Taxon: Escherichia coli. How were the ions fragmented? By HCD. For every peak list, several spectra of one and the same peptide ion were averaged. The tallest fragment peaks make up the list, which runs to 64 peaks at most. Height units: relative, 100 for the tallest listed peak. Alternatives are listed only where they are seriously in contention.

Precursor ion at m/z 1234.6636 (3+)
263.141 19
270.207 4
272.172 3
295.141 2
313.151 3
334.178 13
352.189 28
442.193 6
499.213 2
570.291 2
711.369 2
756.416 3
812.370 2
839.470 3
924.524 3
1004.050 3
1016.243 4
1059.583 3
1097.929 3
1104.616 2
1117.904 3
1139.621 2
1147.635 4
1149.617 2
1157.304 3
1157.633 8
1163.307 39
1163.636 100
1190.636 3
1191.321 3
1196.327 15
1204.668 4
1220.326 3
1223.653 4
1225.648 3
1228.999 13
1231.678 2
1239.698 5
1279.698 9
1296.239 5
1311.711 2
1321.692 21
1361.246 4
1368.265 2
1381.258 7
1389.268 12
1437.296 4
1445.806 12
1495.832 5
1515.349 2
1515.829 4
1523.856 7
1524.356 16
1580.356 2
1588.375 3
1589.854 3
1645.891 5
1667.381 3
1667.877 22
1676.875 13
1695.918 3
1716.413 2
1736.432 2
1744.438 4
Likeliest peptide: DVPTNEGVLGEIALSSLPRIEQIFVNAPAGWRPR
Chance of being right: 90%
Modified residues: none
Taxon: Escherichia coli
Fragment ions: 272.172 is y2 | 756.416 is y13²⁺ | 812.370 is b8 | 839.470 is y7 | 1004.050 is y17²⁺ | 1147.635 is y20²⁺ | 1163.307 is y32³⁺ | 1163.636 is y32³⁺+i | 1196.327 is y33³⁺ | 1228.999 is precursor-NH3³⁺ | 1239.698 is y22²⁺ | 1296.239 is y23²⁺ | 1389.268 is y25²⁺ | 1437.296 is y26-NH3²⁺ | 1445.806 is y26²⁺ | 1515.349 is y28-NH3²⁺ | 1515.829 is y28-NH3²⁺+i | 1523.856 is y28²⁺ | 1524.356 is y28²⁺+i | 1588.375 is y29²⁺ | 1744.438 is y32²⁺